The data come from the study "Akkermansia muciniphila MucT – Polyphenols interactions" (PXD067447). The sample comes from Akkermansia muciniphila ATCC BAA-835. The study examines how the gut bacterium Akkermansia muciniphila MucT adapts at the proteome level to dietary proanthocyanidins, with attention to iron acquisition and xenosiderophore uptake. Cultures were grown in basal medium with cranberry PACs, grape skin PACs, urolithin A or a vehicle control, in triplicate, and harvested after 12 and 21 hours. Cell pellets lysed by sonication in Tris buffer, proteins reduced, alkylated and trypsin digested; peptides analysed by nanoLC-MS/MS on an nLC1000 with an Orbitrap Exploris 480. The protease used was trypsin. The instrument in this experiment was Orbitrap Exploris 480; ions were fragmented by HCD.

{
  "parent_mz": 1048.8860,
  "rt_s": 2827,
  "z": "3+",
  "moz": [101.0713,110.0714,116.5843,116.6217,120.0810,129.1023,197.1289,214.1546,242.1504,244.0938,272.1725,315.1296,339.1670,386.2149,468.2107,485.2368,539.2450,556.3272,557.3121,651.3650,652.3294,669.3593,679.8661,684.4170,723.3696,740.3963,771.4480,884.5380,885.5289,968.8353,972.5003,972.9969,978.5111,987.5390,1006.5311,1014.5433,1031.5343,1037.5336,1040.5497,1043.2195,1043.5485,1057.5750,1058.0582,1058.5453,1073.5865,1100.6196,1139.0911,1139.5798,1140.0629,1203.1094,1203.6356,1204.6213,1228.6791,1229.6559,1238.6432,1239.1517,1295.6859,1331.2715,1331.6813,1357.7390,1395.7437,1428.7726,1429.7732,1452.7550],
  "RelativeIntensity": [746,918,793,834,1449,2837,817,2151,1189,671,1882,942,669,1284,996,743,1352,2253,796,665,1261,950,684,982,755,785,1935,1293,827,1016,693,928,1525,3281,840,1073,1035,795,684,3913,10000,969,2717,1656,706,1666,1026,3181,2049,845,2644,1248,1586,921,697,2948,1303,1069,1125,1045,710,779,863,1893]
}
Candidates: {"QINEALAKYGIGSIEEAEQLCLSKGINPR": 0.99}
Modifications: none
Calculated mass: 3143.6285 Da
Intensity explained: 57%
Bond coverage: 18 of 28
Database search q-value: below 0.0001
Protein match: GGGtGRT protein (Amuc_1903, B2UNK1)
Protein positions: 13-41
Neutral mass: 3143.636 Da
Residues whose order the peaks leave open: Q1-I2, N3-E4, A5-L6, G10-I11, G12-E16, G25-I26, P28-R29
Assigned peaks: 101.0713 is a1, 214.1546 is a2, 242.1504 is b2, 244.0938 is NE internal, 272.1725 is y2, 315.1296 is NEA internal, 339.1670 is b3-NH3, 386.2149 is y3, 468.2107 is b4-NH3, 485.2368 is b4, 539.2450 is b5-NH3, 556.3272 is y5, 652.3294 is b6-NH3, 669.3593 is b6, 684.4170 is y6, 723.3696 is b7-NH3, 740.3963 is b7, 771.4480 is y7, 884.5380 is y8, 972.5003 is y18++, 972.9969 is y18++ 13C, 987.5390 is y9, 1014.5433 is b9-NH3, 1031.5343 is b9, 1043.2195 is precursor-NH3+++, 1043.5485 is precursor-NH3+++ 13C, 1100.6196 is y10, 1139.0911 is y21++, 1203.1094 is y22++, 1228.6791 is y11, 1229.6559 is y23-H2O++, 1238.6432 is y23++, 1357.7390 is y12, 1428.7726 is y13, 1429.7732 is y13 13C